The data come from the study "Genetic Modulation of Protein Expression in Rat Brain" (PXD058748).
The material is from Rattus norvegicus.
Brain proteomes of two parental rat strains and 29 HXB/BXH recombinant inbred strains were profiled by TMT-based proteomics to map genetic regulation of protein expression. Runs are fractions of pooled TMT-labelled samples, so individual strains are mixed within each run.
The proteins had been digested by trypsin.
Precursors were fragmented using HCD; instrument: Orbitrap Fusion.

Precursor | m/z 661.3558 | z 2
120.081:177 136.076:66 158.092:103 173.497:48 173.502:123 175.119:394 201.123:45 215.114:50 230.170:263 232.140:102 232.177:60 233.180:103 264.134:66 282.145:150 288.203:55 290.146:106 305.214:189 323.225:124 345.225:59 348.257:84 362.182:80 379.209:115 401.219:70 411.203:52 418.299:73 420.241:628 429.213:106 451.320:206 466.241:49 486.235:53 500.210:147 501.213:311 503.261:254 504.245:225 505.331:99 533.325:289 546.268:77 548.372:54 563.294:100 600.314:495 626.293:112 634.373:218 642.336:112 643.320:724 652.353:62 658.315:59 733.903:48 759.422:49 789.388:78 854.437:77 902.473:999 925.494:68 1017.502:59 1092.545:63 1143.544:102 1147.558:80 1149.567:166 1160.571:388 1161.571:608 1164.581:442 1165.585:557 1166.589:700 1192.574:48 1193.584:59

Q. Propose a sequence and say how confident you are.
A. [+304.2071]-DLEPPSFGR (99%)

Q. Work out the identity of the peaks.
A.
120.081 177 imm. F
136.076 66 ?
158.092 103 y1-NH3
173.497 48 ?
173.502 123 ?
175.119 394 y1
201.123 45 ?
215.114 50 y2-NH3
230.170 263 ?
232.140 102 y2
232.177 60 ?
233.180 103 ?
264.134 66 PPS-H2O internal
282.145 150 PPS internal
288.203 55 ?
290.146 106 ?
305.214 189 tag ion
323.225 124 ?
345.225 59 ?
348.257 84 ?
362.182 80 y3-NH3
379.209 115 y3
401.219 70 ?
411.203 52 ?
418.299 73 ?
420.241 628 b1
429.213 106 PPSF internal
451.320 206 ?
466.241 49 y4
486.235 53 PPSFG internal
500.210 147 ?
501.213 311 ?
503.261 254 ?
504.245 225 ?
505.331 99 a2
533.325 289 b2
546.268 77 y5-NH3
548.372 54 ?
563.294 100 y5
600.314 495 ?
626.293 112 ?
634.373 218 a3
642.336 112 y6-H2O
643.320 724 y6-NH3
652.353 62 parent-H2O++
658.315 59 ?
733.903 48 ?
759.422 49 b4
789.388 78 y7
854.437 77 ?
902.473 999 y8
925.494 68 b6-H2O
1017.502 59 ?
1092.545 63 ?
1143.544 102 ?
1147.558 80 ?
1149.567 166 ?
1160.571 388 ?
1161.571 608 ?
1164.581 442 ?
1165.585 557 ?
1166.589 700 ?
1192.574 48 ?
1193.584 59 ?

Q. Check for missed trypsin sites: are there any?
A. None.

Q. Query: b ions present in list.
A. b1, b2 and b4.